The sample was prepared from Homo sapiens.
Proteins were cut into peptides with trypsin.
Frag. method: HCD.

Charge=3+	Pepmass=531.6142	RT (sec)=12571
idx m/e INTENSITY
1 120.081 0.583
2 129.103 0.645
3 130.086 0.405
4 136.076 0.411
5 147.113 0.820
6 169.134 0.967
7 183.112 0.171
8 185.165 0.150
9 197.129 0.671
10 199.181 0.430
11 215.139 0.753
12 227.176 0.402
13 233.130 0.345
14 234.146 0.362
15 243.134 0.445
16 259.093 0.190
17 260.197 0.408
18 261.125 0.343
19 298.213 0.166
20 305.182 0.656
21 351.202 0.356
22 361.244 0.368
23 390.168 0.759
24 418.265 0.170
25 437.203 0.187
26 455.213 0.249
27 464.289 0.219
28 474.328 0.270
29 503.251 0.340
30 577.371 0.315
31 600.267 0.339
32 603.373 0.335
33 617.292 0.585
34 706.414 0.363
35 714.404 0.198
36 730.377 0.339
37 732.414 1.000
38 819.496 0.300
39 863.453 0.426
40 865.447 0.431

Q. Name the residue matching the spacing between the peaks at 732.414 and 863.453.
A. Observed difference: 131.039. Matching residue: methionine (M). Residue mass: 131.040.

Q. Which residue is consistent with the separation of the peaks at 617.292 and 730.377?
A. The separation is 113.085, consistent with leucine or isoleucine (L/I) at residue mass 113.084.

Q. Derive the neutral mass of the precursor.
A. Using (m/z − 1.00728) × 3, the mass is 1591.821 Da.

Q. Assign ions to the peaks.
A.
147.11 → y1
260.20 → y2
361.24 → y3
474.33 → y4
603.37 → y5
732.41 → y6
863.45 → y7
261.13 → b2
390.17 → b3
503.25 → b4
617.29 → b5
730.38 → b6
129.10 → y1-H2O
130.09 → y1-NH3
714.40 → y6-H2O
600.27 → b5-NH3
233.13 → a2
197.13 → int LT-H2O
215.14 → int LT
243.13 → int EI
259.09 → int EE
136.08 → immonium Y

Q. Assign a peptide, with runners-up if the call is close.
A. PYEINLMEELTLK 0.99

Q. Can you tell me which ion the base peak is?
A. m/z 732.414 represents y6, namely the last 6 residues (EELTLK), charge 1+.

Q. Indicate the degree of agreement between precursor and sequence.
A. The deviation from the calculated m/z of 531.6129 is +2.5 ppm.

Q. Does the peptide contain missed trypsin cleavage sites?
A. Missed cleavages: none.